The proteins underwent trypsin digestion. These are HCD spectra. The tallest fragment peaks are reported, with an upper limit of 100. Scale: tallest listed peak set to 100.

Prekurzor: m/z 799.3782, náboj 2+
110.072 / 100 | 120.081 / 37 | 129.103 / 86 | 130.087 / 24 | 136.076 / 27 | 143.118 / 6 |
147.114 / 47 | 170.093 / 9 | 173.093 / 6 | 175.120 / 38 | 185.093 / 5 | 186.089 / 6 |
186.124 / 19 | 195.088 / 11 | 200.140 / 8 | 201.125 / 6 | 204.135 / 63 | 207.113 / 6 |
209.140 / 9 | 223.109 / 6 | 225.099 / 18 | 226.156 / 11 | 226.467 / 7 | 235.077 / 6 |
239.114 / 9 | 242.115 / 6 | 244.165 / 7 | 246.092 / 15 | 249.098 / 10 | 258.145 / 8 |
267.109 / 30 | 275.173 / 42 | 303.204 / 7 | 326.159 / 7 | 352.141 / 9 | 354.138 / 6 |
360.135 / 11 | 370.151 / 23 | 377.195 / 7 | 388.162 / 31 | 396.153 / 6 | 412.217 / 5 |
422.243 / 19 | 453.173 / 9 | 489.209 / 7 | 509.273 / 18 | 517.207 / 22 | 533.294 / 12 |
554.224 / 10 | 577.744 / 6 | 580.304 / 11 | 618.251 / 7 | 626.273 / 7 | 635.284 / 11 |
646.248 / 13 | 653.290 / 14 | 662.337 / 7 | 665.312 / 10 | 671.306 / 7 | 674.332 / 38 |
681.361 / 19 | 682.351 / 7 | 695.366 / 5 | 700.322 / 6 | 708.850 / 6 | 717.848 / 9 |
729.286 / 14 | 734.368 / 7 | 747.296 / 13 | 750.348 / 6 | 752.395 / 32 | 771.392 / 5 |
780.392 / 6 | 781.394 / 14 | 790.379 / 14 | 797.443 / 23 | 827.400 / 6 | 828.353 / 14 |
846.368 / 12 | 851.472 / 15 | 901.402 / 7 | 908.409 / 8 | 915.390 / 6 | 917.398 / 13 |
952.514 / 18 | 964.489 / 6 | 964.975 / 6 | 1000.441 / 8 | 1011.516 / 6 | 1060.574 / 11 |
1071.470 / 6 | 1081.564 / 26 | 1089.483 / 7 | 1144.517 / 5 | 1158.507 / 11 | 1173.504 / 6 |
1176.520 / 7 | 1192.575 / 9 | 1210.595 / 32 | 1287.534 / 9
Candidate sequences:
1. YSHEETVATASFAGK: near certain
Modifications: none; Elemental formula: C70H104N18O25; Calculated monoisotopic mass: 1596.7420 Da; Precursor error: -0.1 ppm; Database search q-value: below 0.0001; Observed mass: 1596.742 Da; Order taken from the database: none
Assignments:
147.114,y1 +K
204.135,y2 +G
275.173,y3 +A
422.243,y4 +F
509.273,y5 +S
580.304,y6 +A
681.361,y7 +T
752.395,y8 +A
851.472,y9 +V
952.514,y10 +T
1081.564,y11 +E
1210.595,y12 +E
674.332,y13 2+ +H
717.848,y14 2+ +S
388.162,b3 +YSH
517.207,b4 +E
646.248,b5 +E
747.296,b6 +T
846.368,b7 +V
917.398,b8 +A
1089.483,b10 +TA
1176.520,b11 +S
129.103,y1-H2O
130.087,y1-NH3
186.124,y2-H2O
258.145,y3-NH3
1192.575,y12-H2O
708.850,y14-H2O 2+
370.151,b3-H2O
729.286,b6-H2O
828.353,b7-H2O
1000.441,b9-H2O
1071.470,b10-H2O
1158.507,b11-H2O
653.290,b12-H2O 2+
223.109,a2
489.209,a4
618.251,a5
790.379,p-H2O 2+
173.093,AT internal
201.125,TV internal
225.099,SH internal
239.114,HE-CO internal
249.098,HE-H2O internal
267.109,HE internal
396.153,HEE internal
110.072,immonium H
120.081,immonium F
136.076,immonium Y